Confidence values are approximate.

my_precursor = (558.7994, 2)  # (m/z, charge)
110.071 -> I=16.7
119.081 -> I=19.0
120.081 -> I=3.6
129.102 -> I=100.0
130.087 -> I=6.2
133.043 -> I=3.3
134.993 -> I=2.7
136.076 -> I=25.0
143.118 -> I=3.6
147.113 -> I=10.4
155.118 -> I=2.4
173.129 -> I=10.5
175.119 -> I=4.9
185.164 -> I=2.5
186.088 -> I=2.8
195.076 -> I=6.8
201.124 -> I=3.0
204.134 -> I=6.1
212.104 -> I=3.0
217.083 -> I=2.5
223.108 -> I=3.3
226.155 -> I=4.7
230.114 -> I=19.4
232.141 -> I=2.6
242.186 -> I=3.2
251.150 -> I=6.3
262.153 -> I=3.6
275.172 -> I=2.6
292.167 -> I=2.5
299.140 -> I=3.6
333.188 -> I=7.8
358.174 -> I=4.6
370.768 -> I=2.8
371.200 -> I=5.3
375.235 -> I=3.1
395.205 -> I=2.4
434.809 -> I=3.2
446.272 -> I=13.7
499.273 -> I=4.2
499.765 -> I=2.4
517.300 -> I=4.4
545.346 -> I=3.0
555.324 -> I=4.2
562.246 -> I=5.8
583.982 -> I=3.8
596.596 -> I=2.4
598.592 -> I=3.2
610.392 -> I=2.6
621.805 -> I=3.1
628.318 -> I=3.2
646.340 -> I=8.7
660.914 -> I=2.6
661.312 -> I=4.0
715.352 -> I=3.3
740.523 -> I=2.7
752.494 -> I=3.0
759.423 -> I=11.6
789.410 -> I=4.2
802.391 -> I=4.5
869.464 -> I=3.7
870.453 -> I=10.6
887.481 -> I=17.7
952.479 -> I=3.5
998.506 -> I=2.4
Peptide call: QTQLEELQK
ID confidence: 0.90
Not ruled out: TQQLEELQK - 0.05
Modified residues: none; Error: +1.8 ppm; Share of listed intensity explained: 45%; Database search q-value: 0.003; Protein: Golgin subfamily A member 4 (GOLGA4, Q13439); Neutral mass: 1115.584 Da; Specificity: one end was not made by the enzyme; Order taken from the database: Q1-T2, E6-L7
Matched peaks (top candidate): 129.102 -> y1-H2O, 230.114 -> b2, 887.481 -> y7, 759.423 -> y6, 870.453 -> y7-NH3, 147.113 -> y1, 646.340 -> y5, 130.087 -> y1-NH3, 358.174 -> b3, 517.300 -> y4, 869.464 -> y7-H2O, 952.479 -> b8-H2O, 212.104 -> b2-H2O, 275.172 -> y2

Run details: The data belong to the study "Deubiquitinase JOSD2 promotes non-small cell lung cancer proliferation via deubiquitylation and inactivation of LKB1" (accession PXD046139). The analysed material came from Homo sapiens. Recorded for this sample: material: cell lysate affinity pull-down. Protease: trypsin. For these measurements the instrument was Q Exactive Plus and fragmentation was done by HCD.